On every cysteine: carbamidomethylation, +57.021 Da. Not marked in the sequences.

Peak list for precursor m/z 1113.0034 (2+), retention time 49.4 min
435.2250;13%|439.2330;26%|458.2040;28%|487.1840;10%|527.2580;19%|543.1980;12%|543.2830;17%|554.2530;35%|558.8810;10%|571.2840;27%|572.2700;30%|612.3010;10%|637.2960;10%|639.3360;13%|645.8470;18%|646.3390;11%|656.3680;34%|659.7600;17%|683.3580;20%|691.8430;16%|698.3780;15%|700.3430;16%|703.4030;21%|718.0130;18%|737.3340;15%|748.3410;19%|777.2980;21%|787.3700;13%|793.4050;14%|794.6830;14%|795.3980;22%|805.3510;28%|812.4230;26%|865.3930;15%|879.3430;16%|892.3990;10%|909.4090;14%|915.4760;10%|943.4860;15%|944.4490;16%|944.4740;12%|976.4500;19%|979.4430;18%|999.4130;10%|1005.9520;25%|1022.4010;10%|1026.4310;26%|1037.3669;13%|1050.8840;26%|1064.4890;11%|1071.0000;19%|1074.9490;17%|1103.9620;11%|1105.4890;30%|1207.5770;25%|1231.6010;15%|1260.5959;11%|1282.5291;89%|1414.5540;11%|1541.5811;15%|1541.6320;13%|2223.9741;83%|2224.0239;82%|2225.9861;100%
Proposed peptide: NTQNLLQMPYGCGEQNMAR 99%
Modifications: only the fixed ones | Calculated mass: 2223.9823 Da | From protein: Alpha-2-macroglobulin (A2M, Q7SIH1) | Protein positions: 998-1016 | Organism: Bos taurus | Measured neutral mass: 2223.992 Da | Residues the ladder does not order: N1-N4, P9-Y10, E14-R19
Ions assigned:
748.3410: y6
805.3510: y7
1022.4010: y9
1282.5291: y11
1541.6320: y13
458.2040: b4
571.2840: b5
812.4230: b7
1260.5959: b11
554.2530: b5-NH3
795.3980: b7-NH3

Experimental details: This sample is of Chlamydomonas reinhardtii origin. Sample conditions: material: purified mitochondria; extract: immunoprecipitation eluate. Proteins were digested with trypsin. Which instrument? Q Exactive.